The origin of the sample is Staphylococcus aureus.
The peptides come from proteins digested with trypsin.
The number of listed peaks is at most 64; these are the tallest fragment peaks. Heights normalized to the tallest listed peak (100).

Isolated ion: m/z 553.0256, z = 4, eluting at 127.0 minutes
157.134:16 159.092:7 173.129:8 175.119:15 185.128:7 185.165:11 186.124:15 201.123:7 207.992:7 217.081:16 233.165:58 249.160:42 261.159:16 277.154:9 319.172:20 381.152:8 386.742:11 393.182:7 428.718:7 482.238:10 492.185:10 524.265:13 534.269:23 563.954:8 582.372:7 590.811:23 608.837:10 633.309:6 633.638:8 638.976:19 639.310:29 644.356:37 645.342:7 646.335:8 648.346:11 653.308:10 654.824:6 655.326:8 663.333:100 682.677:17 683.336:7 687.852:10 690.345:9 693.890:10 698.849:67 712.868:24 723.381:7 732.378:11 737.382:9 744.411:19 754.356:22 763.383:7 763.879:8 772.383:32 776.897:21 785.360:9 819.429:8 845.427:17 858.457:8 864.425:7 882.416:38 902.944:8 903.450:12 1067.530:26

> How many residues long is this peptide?
18 amino acid residues.

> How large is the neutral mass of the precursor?
2208.073 Da; that is (m/z − 1.00728) times 4.

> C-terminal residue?
R (arginine).

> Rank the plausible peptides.
YLQDHQVPIREFNSYGSR
Estimated probability: 0.99

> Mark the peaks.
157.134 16 ?
159.092 7 ?
173.129 8 ?
175.119 15 y1
185.128 7 ?
185.165 11 ?
186.124 15 ?
201.123 7 ?
207.992 7 ?
217.081 16 ?
233.165 58 ?
249.160 42 a2
261.159 16 ?
277.154 9 b2
319.172 20 y3
381.152 8 internal QDH
386.742 11 ?
393.182 7 b6(2+)
428.718 7 ?
482.238 10 y4
492.185 10 ?
524.265 13 ?
534.269 23 ?
563.954 8 y14(3+)
582.372 7 ?
590.811 23 ?
608.837 10 ?
633.309 6 ?
633.638 8 ?
638.976 19 ?
639.310 29 ?
644.356 37 ?
645.342 7 ?
646.335 8 ?
648.346 11 ?
653.308 10 ?
654.824 6 y11-17(2+)
655.326 8 y11-17(2+) isotope
663.333 100 y11(2+)
682.677 17 y17(3+)
683.336 7 ?
687.852 10 ?
690.345 9 ?
693.890 10 ?
698.849 67 ?
712.868 24 y12(2+)
723.381 7 ?
732.378 11 ?
737.382 9 ?
744.411 19 ?
754.356 22 ?
763.383 7 ?
763.879 8 ?
772.383 32 ?
776.897 21 y13(2+)
785.360 9 b6
819.429 8 ?
845.427 17 y14(2+)
858.457 8 ?
864.425 7 b14(2+)
882.416 38 ?
902.944 8 y15(2+)
903.450 12 y15(2+) isotope
1067.530 26 ?

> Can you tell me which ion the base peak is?
Identity of m/z 663.333: y11(2+) - the last 11 residues (PIREFNSYGSR), charge 2+.